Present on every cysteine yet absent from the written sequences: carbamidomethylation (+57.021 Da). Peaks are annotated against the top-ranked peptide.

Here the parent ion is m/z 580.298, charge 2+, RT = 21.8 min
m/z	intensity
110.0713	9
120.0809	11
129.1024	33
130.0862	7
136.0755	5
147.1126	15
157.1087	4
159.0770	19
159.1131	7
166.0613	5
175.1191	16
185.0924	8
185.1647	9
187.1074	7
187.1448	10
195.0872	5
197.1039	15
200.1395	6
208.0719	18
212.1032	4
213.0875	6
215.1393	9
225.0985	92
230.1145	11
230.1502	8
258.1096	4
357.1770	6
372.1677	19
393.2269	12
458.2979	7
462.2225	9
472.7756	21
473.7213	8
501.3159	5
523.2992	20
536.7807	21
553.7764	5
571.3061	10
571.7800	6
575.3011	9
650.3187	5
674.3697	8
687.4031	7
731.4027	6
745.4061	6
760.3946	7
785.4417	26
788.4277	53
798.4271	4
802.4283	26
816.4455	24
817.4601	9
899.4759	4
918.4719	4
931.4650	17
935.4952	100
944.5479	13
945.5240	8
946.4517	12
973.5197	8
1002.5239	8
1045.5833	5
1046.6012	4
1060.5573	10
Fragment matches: immonium H (110.07) | immonium F (120.08) | y1-18 (157.11) | internal GT (159.08) | y1 (175.12) | a2 (197.10) | b2 (225.10) | b3 (372.17) | y4 (501.32) | y9^2 (536.78) | p-17^2 (571.78) | y6 (731.40) | y7 (788.43) | y8-17 (918.47) | y8 (935.50)
Rank 1: SHFGTENVLR
How sure: 99%
Formula: C50H78N16O16; Intensity explained: 43%; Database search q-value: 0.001; Taxon: Mus musculus

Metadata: Derived from Mus musculus. The sample: material: primary myoblasts; genotype: floxed control (Tnf flox); time: 2 days differentiation; extract: cytoplasmic protein fraction. Protease: trypsin. The mass spectrometer used was Orbitrap Exploris 480, with HCD as the fragmentation method.